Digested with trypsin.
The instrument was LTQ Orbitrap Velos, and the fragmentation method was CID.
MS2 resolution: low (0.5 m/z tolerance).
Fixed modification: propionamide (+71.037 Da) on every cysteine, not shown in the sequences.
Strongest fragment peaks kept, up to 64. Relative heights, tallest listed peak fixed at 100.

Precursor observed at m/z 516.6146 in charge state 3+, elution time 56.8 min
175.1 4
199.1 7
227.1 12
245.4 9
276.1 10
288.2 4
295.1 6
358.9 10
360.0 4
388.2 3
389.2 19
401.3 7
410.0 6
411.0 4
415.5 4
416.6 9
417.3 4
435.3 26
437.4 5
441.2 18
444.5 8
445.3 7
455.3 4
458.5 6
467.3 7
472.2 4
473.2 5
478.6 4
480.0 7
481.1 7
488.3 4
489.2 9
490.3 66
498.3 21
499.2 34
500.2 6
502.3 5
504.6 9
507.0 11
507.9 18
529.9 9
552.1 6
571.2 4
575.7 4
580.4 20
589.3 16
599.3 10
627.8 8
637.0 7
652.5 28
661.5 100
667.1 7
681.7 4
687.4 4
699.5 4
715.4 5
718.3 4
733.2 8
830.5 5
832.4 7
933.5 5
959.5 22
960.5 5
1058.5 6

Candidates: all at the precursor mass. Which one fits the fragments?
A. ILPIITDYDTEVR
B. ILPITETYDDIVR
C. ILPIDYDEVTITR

Answer: C

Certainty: 99%
Annotated peaks: 175.1 y1 | 276.1 y2 | 389.2 y3 | 490.3 y4 | 589.3 y5 | 295.1 y5²⁺ | 718.3 y6 | 417.3 y7²⁺ | 499.2 y8²⁺ | 661.5 y11²⁺ | 227.1 b2 | 437.4 b4 | 715.4 b6 | 830.5 b7 | 959.5 b8 | 1058.5 b9 | 529.9 b9²⁺ | 580.4 b10²⁺ | 637.0 b11²⁺ | 473.2 y4-NH3 | 652.5 y11-H2O²⁺ | 627.8 b11-H2O²⁺ | 199.1 a2 | 960.5 b8 13C